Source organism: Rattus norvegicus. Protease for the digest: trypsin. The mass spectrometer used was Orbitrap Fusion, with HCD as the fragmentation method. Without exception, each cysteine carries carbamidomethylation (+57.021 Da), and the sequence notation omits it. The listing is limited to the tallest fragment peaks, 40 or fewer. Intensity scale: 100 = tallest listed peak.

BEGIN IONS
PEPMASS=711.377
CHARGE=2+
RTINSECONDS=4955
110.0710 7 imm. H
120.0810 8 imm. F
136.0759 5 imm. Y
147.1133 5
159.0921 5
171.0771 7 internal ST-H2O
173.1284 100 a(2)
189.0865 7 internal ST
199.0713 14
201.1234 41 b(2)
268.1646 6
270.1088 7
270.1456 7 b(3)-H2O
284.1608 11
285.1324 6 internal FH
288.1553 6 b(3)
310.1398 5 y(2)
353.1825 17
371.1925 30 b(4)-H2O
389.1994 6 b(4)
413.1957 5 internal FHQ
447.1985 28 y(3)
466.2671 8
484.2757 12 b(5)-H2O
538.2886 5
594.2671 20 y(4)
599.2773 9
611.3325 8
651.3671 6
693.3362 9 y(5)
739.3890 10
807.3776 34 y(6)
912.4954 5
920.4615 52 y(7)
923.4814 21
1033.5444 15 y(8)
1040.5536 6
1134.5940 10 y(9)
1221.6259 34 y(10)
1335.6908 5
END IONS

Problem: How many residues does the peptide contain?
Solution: 12 amino acid residues.

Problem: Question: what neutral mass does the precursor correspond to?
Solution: 1420.739 Da, the result of (m/z minus 1.00728) times 2.

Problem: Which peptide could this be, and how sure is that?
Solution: SISTIINVFHQY [0.99]

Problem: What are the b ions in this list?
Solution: b2, b3 and b4.

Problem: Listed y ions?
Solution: y2, y3, y4, y5, y6, y7, y8, y9 and y10.

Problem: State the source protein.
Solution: Protein S100-A9 (S100a9, P50116), residues 12 to 23.